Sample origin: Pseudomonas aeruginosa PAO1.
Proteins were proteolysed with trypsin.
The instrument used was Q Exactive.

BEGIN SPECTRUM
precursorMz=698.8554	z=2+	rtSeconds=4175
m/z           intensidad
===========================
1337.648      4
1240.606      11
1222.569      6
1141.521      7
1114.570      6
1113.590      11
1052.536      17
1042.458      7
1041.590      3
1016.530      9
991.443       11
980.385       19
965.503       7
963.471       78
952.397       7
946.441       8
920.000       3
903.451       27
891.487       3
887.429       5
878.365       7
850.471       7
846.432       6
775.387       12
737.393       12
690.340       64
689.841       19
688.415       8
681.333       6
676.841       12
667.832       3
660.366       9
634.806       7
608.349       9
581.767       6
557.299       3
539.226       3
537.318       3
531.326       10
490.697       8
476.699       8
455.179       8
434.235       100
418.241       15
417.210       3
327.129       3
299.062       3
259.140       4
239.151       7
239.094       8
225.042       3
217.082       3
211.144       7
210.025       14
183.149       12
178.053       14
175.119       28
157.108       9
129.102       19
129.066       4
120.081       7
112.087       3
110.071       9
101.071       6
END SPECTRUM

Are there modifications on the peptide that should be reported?
Yes, it bears carbamidomethylation on C7.

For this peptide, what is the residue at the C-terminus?
Arginine, symbol R.

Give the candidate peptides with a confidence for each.
RVVSFVC[Carbamidomethyl]DTGTR
Assignment confidence: 99%

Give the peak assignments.
112.087 immonium R-NH3; 120.081 immonium F; 157.108 y1-H2O; 175.119 y1; 217.082 int(DT); 239.151 b2-NH3; 259.140 y2-NH3; 417.210 y4-NH3; 434.235 y4; 688.415 b6; 689.841 prec-H2O++; 690.340 prec-NH3++; 946.441 b8-NH3; 963.471 b8; 1042.458 y9; 1141.521 y10; 1222.569 b11; 1240.606 y11
Likely co-fragmented peptide: GASESDLEASFKR, 2+, precursor 698.84. Ions: 129.066 b2; 608.349 y5; 737.393 y6; 850.471 y7; 965.503 y8; 1052.536 y9